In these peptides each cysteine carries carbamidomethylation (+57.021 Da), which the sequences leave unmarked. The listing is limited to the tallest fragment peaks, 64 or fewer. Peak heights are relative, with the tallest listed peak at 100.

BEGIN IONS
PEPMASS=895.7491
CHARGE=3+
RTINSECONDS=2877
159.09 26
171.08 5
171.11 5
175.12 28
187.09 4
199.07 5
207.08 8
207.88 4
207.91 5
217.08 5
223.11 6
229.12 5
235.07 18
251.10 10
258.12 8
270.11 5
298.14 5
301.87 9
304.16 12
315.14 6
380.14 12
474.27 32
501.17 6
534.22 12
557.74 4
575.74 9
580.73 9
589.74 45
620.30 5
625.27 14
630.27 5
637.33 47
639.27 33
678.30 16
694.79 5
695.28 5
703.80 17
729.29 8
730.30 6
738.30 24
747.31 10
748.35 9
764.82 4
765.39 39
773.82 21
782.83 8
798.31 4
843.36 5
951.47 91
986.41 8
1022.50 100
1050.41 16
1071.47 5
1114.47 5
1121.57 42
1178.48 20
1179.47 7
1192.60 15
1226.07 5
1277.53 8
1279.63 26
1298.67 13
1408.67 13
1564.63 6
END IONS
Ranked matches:
1) M[+15.9949]STWRPCDQVESAVAWQYGIER | 99%
Modifications: oxidation on M1
Formula: C116H173N33O37S2
Theoretical neutral mass: 2684.2112 Da
Precursor mass error: +5.3 ppm
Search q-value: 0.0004
Precursor neutral mass: 2684.225 Da
Residues whose order the peaks leave open: M1-S2, T3-R5, P6-D8, G19-I20
Fragment annotation:
y1	175.12
y2	304.16
y4	474.27
y5	637.33
y6	765.39
y7	951.47
y8	1022.50
y9	1121.57
y10	1192.60
y11	1279.63
y12	1408.67
y20^2	1226.07
b2	235.07
b5	678.30
b8	1050.41
b9	1178.48
b9^2	589.74
b10	1277.53
b10^2	639.27
b11^2	703.80
b12^2	747.31
b13	1564.63
b13^2	782.83
y5-NH3	620.30
y6-NH3	748.35
b2-CH4SO	171.08
b8-CH4SO	986.41
b9-CH4SO	1114.47
b9-H2O^2	580.73
b10-H2O^2	630.27
b11-H2O^2	694.79
b11-NH3^2	695.28
b12-H2O^2	738.30
b13-H2O^2	773.82
a2	207.08
int. AV	171.11
int. ES-H2O	199.07
int. ES	217.08
int. VE	229.12
int. AW	258.12
int. WQ	315.14
int. PCDQ	501.17
int. PCDQVE	729.29
W immonium	159.09

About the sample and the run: Digestion enzyme: trypsin. MS2 spectra: HCD, acquired on Q Exactive.